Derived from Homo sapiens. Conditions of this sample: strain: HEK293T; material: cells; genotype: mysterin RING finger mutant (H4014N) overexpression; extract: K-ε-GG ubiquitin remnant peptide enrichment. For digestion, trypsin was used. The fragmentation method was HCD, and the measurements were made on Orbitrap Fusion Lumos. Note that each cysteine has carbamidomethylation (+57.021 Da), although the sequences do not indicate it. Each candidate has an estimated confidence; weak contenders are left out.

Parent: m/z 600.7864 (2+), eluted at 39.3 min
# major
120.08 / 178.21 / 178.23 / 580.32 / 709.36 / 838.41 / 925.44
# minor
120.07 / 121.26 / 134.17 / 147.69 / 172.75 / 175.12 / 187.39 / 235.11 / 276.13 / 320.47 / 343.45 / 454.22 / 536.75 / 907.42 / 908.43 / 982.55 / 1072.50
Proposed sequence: GAFSEEYK(gg)R, 0.99
Calculated monoisotopic mass: 1199.5571 Da | Bond coverage: 6 of 8 | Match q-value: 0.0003 | Source protein: 2',3'-cyclic-nucleotide 3'-phosphodiesterase (CNP, P09543) | Location: 94-102 | Precursor neutral mass: 1199.558 Da | Stretches of unproven order: G1-A2, Y7-K8
Identified fragments:
  120.08 F immonium
  175.12 y1
  235.11 internal FS
  276.13 b3
  454.22 y6-H2O++
  536.75 y7++
  580.32 y3
  709.36 y4
  838.41 y5
  907.42 y6-H2O
  925.44 y6
  1072.50 y7